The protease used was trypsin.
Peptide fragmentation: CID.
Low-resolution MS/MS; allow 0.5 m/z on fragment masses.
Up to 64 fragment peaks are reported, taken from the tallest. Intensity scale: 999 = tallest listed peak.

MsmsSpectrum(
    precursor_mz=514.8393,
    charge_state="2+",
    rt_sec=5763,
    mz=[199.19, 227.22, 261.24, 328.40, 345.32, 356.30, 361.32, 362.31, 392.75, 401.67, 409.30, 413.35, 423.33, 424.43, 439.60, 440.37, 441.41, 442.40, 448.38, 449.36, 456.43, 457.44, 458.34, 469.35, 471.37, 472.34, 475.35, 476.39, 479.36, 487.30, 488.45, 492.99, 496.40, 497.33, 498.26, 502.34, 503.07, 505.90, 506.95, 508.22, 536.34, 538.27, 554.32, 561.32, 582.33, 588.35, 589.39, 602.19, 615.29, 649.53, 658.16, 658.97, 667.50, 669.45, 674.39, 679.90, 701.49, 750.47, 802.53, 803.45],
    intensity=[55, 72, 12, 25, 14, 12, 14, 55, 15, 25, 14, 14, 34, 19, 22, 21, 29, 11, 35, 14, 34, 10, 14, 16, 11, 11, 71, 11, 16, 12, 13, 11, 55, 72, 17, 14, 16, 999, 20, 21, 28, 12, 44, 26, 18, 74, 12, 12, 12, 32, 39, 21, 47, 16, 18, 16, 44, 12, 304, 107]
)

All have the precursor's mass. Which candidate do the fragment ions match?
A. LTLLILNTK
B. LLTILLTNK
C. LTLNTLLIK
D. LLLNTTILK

LLTILLTNK, candidate B. Matched b and y ions by option: 9 for A, 13 for B, 4 for C and 5 for D.

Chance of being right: 0.99
Peak labels: 199.19 (a2) | 227.22 (b2) | 328.40 (b3) | 362.31 (y3) | 423.33 (b4-H2O) | 441.41 (b4) | 442.40 (b4 iso1) | 475.35 (y4) | 476.39 (y4 iso1) | 505.90 (p-H2O++) | 536.34 (b5-H2O) | 554.32 (b5) | 588.35 (y5) | 589.39 (y5 iso1) | 649.53 (b6-H2O) | 667.50 (b6) | 701.49 (y6) | 802.53 (y7) | 803.45 (y7 iso1)